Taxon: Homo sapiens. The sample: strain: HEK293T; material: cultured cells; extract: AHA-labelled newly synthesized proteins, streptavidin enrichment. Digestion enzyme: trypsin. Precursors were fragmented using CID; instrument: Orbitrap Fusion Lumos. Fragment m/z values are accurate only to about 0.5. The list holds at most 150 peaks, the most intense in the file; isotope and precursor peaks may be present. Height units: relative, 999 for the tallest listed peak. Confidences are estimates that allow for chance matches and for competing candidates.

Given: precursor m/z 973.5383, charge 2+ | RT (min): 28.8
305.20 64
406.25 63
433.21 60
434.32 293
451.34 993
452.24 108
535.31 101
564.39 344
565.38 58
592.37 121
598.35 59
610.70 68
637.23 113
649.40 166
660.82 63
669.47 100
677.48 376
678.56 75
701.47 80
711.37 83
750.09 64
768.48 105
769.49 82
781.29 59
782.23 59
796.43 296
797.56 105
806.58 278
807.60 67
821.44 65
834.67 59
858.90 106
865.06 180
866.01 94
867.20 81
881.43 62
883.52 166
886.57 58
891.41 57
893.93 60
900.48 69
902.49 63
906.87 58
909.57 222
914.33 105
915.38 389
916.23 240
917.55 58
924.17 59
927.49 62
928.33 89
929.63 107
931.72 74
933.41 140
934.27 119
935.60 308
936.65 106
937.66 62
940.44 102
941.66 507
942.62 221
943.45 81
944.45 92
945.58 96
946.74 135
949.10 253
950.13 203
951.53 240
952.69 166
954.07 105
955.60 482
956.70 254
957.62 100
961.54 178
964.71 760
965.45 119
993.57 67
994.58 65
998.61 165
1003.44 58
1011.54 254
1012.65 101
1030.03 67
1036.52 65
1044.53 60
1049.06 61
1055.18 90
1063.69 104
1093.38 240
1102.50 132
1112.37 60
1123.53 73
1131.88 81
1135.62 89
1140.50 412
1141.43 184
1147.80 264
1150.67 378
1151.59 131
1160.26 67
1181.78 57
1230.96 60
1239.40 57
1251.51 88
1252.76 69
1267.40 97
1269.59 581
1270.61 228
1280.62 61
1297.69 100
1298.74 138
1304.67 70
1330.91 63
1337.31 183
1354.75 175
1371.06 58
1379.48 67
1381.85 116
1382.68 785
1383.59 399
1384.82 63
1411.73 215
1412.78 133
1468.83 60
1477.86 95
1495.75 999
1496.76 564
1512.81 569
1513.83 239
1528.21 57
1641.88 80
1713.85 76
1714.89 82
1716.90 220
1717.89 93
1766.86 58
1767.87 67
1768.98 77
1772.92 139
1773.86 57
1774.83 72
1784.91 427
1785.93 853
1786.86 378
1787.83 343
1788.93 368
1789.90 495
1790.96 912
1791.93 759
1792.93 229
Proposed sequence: [+304.2071]-ETGGFSQEELLK[+304.2071], probability 0.99
Mods: a TMTpro tag on the N-terminus and a TMTpro tag on K12; Formula: C74[13C]14H142N16[15N]4O28; Calculated mass: 1945.0654 Da; Matched intensity: 43%; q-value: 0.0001; Source protein: Ribosomal RNA processing protein 1 homolog B (RRP1B, Q14684); Taxon: Homo sapiens; Neutral mass: 1945.062 Da; Residues whose order the peaks leave open: none
Marked peaks:
| m/z | ion |
|---|---|
| 406.25 | a1 |
| 434.32 | b1 or y1-NH3 |
| 451.34 | y1 |
| 452.24 | y1 isotope |
| 535.31 | b2 |
| 564.39 | y2 |
| 565.38 | y2 isotope |
| 592.37 | b3 |
| 649.40 | b4 or y8^2+ |
| 677.48 | y3 |
| 678.56 | y3 isotope |
| 768.48 | a5 |
| 796.43 | b5 |
| 797.56 | b5 isotope |
| 806.58 | y4 |
| 807.60 | y4 isotope |
| 883.52 | b6 |
| 917.55 | y5-H2O |
| 935.60 | y5 |
| 936.65 | y5 isotope |
| 964.71 | prec-H2O^2+ |
| 993.57 | b7-H2O |
| 1011.54 | b7 |
| 1012.65 | b7 isotope |
| 1063.69 | y6 |
| 1123.53 | b8-NH3 |
| 1140.50 | b8 |
| 1141.43 | b8 isotope |
| 1150.67 | y7 |
| 1151.59 | y7 isotope |
| 1251.51 | b9-H2O |
| 1269.59 | b9 |
| 1270.61 | b9 isotope |
| 1280.62 | y8-NH3 |
| 1297.69 | y8 |
| 1354.75 | y9 |
| 1382.68 | b10 |
| 1383.59 | b10 isotope |
| 1411.73 | y10 |
| 1412.78 | y10 isotope |
| 1495.75 | b11 |
| 1496.76 | b11 isotope |
| 1512.81 | y11 |
| 1513.83 | y11 isotope |